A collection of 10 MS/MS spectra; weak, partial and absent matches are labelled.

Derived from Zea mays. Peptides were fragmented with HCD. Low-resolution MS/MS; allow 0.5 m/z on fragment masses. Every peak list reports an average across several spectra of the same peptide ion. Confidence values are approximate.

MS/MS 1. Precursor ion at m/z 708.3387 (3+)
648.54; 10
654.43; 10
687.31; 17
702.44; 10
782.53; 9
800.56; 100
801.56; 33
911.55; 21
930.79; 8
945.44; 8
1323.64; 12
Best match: FDWDHPM(+15.99)HLQPTSPTAVK (confidence 0.50); alternatively FDW(+15.99)DHPMHLQPTSPTAVK (confidence 0.10); alternatively something unlisted (confidence 0.40)
The fragments leave the site open.
What each peak is (best match): 800.56 (y8), 801.56 (y8 isotope), 911.55 (y9-NH3), 1323.64 (b10), 782.53 (y8-H2O), 945.44 (b7)

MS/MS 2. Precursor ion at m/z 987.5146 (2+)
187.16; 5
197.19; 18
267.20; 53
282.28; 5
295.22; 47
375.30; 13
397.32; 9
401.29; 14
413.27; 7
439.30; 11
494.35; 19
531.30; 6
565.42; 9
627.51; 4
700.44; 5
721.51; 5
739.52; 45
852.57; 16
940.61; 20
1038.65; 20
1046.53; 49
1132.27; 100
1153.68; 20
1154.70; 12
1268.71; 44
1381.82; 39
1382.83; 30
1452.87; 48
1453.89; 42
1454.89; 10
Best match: FFNIALDDVSITSLSFGK (confidence 0.90)
Mods: none; Chemical formula: C92H140N20O28; Monoisotopic mass: 1973.0146 Da; Backbone bonds with an ion: 8 of 17
What each peak is: 267.20 (a2), 1452.87 (y14), 295.22 (b2), 739.52 (y7), 1268.71 (y12), 1453.89 (y14 isotope), 1381.82 (y13), 1382.83 (y13 isotope), 1153.68 (y11), 1038.65 (y10), 494.35 (a4), 852.57 (y8), 1154.70 (y11 isotope), 565.42 (a5), 187.16 (y2-NH3), 721.51 (y7-H2O)

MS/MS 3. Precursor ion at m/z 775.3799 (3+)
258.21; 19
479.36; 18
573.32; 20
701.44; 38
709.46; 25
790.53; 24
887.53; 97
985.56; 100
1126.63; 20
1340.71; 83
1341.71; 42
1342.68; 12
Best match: KGEEEKPAAEEAAPPAAAATEEK (confidence 0.90)
Mods: none; Chemical formula: C98H158N26O39; Monoisotopic mass: 2323.1179 Da; Backbone bonds with an ion: 6 of 22
What each peak is: 887.53 (y9), 1340.71 (b13), 1341.71 (b13 isotope), 701.44 (b6), 790.53 (y8), 573.32 (b5), 1126.63 (y12), 258.21 (y2-H2O)

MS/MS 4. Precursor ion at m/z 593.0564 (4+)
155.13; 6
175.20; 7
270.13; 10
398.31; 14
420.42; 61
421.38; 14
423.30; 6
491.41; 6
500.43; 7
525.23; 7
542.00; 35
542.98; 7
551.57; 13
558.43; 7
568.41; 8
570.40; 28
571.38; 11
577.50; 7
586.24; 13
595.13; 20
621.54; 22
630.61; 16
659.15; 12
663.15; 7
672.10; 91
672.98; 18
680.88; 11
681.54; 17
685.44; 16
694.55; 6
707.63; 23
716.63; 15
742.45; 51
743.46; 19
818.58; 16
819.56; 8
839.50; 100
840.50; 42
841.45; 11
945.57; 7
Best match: FLHGLLHPADSATAVPGDFTFR (confidence 0.99)
Mods: none; Chemical formula: C110H161N29O30; Monoisotopic mass: 2368.1964 Da; Backbone bonds with an ion: 15 of 21
What each peak is: 839.50 (y7), 672.10 (b13-H2O++), 420.42 (y7++), 742.45 (y6), 840.50 (y7 isotope), 570.40 (y4), 707.63 (b14-H2O++), 621.54 (b12-H2O++), 595.13 (b11++), 743.46 (y6 isotope), 681.54 (b6), 818.58 (b7), 685.44 (y5), 630.61 (b12++), 716.63 (b14++), 398.31 (b3), 551.57 (b10++), 571.38 (y4 isotope), 680.88 (b13++), 819.56 (b7 isotope), 568.41 (b5), 175.20 (y1), 423.30 (y3)

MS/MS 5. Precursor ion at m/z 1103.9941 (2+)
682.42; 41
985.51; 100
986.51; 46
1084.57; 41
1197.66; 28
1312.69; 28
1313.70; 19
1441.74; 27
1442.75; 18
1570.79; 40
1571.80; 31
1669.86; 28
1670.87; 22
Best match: GIM(+15.99)GYVEEDLVSTDFTGDSR (confidence 0.90)
Mods: oxidation on M3; Chemical formula: C93H143N23O37S; Monoisotopic mass: 2205.9736 Da; Backbone bonds with an ion: 8 of 19; Protein match: Glyceraldehyde-3-phosphate dehydrogenase 2, cytosolic (GAPC2, Q09054)
What each peak is: 985.51 (y9), 986.51 (y9 isotope), 1084.57 (y10), 682.42 (y6), 1570.79 (y14), 1571.80 (y14 isotope), 1669.86 (y15), 1197.66 (y11), 1312.69 (y12), 1441.74 (y13), 1670.87 (y15 isotope), 1313.70 (y12 isotope), 1442.75 (y13 isotope)

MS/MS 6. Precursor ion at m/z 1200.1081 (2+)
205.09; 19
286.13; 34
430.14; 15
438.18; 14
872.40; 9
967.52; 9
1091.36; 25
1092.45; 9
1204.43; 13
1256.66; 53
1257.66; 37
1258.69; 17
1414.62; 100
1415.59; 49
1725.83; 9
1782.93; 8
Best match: GFVILSGPTIPIIGEGDEEANDR (confidence 0.90)
Mods: none; Chemical formula: C105H167N27O37; Monoisotopic mass: 2398.2016 Da; Backbone bonds with an ion: 7 of 22
What each peak is: 1414.62 (y13), 1415.59 (y13 isotope), 286.13 (b3-H2O), 1091.36 (y10), 205.09 (b2), 1204.43 (y11), 1092.45 (y10 isotope), 1725.83 (y16), 872.40 (b9), 967.52 (b10-H2O), 1782.93 (y17)

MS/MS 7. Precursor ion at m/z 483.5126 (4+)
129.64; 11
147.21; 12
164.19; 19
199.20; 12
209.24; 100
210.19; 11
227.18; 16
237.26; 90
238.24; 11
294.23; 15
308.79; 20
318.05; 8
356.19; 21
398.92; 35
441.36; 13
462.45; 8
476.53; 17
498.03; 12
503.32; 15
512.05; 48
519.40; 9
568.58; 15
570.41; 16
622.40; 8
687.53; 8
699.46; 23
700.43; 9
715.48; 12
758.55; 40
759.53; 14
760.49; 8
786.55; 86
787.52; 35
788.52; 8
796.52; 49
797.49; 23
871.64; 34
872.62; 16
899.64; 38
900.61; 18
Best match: HVPQHRPVALPEEFFK (confidence 0.99)
Mods: none; Chemical formula: C91H135N25O22; Monoisotopic mass: 1930.0214 Da; Backbone bonds with an ion: 10 of 15
What each peak is: 209.24 (a2), 237.26 (b2), 796.52 (y6), 512.05 (b9++), 398.92 (y6++), 699.46 (y5), 797.49 (y6 isotope), 476.53 (b8++), 570.41 (y4), 294.23 (y2), 568.58 (b10++), 441.36 (y3), 498.03 (b13+++), 147.21 (y1), 700.43 (y5 isotope), 318.05 (b8+++), 462.45 (b4)

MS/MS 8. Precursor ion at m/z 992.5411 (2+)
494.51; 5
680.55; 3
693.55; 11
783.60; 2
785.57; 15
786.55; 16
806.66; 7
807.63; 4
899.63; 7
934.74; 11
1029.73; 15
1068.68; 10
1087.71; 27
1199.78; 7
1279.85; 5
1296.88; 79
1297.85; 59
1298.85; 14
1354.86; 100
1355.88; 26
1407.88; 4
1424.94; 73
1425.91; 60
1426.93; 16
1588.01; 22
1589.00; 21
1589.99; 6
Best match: IGPEYAGPLGLLQAIADGTK (confidence 0.90)
Mods: none; Chemical formula: C90H146N22O28; Monoisotopic mass: 1983.0677 Da; Backbone bonds with an ion: 6 of 19; Protein match: NAD(P)H-quinone oxidoreductase subunit 1, chloroplastic (ndhA, P25706)
What each peak is: 1296.88 (y13), 1424.94 (y15), 1425.91 (y15 isotope), 1297.85 (y13 isotope), 1588.01 (y16), 1589.00 (y16 isotope), 786.55 (y8-NH3), 1029.73 (y10), 785.57 (b8 or y8-H2O), 1068.68 (b11), 1199.78 (y12), 899.63 (y9-NH3), 1279.85 (y13-NH3), 1407.88 (y15-NH3)

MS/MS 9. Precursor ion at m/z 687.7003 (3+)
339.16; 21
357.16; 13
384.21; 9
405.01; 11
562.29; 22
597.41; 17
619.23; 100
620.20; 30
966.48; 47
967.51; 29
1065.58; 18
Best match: ILQSPENDVVYALGLAGSSK (confidence 0.60); alternatively something unlisted (confidence 0.40)
What each peak is: 619.23 (y7), 966.48 (y10), 620.20 (y7 isotope), 967.51 (y10 isotope), 562.29 (y6), 1065.58 (y11)

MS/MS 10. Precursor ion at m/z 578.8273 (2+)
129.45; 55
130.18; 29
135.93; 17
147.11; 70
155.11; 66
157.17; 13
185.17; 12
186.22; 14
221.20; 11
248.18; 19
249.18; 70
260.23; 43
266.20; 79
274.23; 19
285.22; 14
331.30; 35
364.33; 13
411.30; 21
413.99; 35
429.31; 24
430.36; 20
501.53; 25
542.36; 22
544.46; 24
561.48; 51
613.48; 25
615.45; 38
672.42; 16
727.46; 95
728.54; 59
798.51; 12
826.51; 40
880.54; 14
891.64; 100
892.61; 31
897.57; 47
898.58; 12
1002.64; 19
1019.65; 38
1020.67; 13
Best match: HQYLANVALK (confidence 0.99)
Mods: none; Chemical formula: C53H85N15O14; Monoisotopic mass: 1155.6400 Da; Backbone bonds with an ion: 9 of 9
What each peak is: 891.64 (y8), 727.46 (b6), 266.20 (b2), 249.18 (b2-NH3), 147.11 (y1), 728.54 (y7), 897.57 (b8), 260.23 (y2), 826.51 (b7), 615.45 (y6), 1019.65 (y9), 331.30 (y3), 413.99 (b7++), 892.61 (y8 isotope), 130.18 (y1-NH3), 613.48 (b5), 544.46 (y5), 429.31 (b3), 542.36 (b4), 411.30 (b3-H2O), 430.36 (y4), 248.18 (b2-H2O), 1002.64 (y9-NH3), 880.54 (b8-NH3), 364.33 (b6++), 1020.67 (y9 isotope), 798.51 (a7), 898.58 (b8 isotope)